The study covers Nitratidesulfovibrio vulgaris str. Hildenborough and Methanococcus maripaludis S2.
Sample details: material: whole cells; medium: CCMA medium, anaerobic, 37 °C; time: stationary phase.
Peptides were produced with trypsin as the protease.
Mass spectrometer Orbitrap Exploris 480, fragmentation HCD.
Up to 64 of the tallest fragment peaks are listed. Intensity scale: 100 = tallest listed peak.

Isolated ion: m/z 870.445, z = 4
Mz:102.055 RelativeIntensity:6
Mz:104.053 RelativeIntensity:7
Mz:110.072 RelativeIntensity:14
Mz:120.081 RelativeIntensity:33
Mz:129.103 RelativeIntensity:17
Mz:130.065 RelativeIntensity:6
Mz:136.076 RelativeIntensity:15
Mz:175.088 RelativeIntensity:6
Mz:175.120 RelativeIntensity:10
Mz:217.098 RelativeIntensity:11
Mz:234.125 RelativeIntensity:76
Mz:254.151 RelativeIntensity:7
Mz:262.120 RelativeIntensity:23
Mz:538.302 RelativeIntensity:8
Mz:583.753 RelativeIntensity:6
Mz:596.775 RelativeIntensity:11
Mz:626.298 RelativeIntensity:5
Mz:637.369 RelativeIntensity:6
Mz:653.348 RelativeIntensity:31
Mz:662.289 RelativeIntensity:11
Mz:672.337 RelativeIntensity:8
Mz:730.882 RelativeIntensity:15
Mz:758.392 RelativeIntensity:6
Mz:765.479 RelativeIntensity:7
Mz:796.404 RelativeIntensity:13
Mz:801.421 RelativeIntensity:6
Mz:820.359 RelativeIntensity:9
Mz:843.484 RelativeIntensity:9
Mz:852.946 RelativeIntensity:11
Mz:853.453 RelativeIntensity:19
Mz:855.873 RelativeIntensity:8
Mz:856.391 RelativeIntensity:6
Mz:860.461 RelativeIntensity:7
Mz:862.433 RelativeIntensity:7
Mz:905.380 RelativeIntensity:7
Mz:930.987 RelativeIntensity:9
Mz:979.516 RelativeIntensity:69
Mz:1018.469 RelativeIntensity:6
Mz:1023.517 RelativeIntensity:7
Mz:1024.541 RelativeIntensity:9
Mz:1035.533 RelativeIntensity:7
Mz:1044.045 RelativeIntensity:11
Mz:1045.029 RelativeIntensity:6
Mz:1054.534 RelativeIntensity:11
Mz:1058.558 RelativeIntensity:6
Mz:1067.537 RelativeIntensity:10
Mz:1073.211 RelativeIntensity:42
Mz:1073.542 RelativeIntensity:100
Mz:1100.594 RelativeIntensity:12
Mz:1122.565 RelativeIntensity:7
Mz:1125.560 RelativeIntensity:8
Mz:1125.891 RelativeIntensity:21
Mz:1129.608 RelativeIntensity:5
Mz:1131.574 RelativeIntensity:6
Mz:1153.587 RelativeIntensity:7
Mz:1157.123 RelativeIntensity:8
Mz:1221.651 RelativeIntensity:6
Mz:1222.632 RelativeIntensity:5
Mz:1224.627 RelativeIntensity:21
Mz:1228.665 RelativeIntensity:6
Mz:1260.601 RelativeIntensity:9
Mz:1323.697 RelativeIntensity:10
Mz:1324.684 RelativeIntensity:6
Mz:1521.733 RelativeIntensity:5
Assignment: NFGSW(diox)LYHEILEPGVLMHVAESGDKVYTVR
P(correct): 80%
Measured neutral mass: 3477.751 Da
Interpreted peaks:
| m/z | ion |
|---|---|
| 102.06 | imm. E |
| 104.05 | imm. M |
| 110.07 | imm. H |
| 120.08 | imm. F |
| 136.08 | imm. Y |
| 175.12 | y1 |
| 234.13 | a2 |
| 254.15 | int(PGV) |
| 262.12 | b2 |
| 538.30 | y4 |
| 583.75 | b9++ |
| 637.37 | y5 |
| 653.35 | y18+++ |
| 730.88 | y13++ |
| 796.40 | y14++ |
| 852.95 | y15++ |
| 853.45 | y15++ iso1 |
| 860.46 | y23+++ |
| 930.99 | y17++ |
| 979.52 | y18++ |
| 1024.54 | y9 |
| 1035.53 | y19-NH3++ |
| 1044.05 | y19++ |
| 1073.21 | y28+++ |
| 1073.54 | y28+++ iso1 |
| 1153.59 | y10 |
| 1157.12 | y21++ |
| 1221.65 | y22++ |
| 1224.63 | y11 |
| 1323.70 | y12 |